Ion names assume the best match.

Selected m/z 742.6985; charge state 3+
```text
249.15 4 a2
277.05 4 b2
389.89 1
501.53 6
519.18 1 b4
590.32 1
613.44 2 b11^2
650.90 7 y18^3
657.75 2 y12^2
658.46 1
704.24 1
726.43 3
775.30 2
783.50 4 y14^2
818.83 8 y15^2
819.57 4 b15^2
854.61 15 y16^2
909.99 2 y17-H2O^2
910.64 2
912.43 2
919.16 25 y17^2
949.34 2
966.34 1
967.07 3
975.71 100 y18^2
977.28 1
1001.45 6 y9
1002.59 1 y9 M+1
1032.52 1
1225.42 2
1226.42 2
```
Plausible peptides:
1. YIIEAANHPTDPEADEILSK | almost certain, 99%
Formula: C98H152N24O35
Mass error: -5.2 ppm
Explained intensity: 86%
Cleavages seen: 8 of 19
Protein: Glutamate dehydrogenase 1, mitochondrial (GDH1, Q852M0)
Location: 306-325

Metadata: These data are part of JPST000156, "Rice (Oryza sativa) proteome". Biological source: Oryza sativa. Experimental condition: material: undifferentiated cultured cells; extract: tryptic digest; fraction: IEF fraction 1. Protease used: trypsin. The data come from LTQ Orbitrap. Fragments were measured at unit resolution, so match them within 0.5 m/z.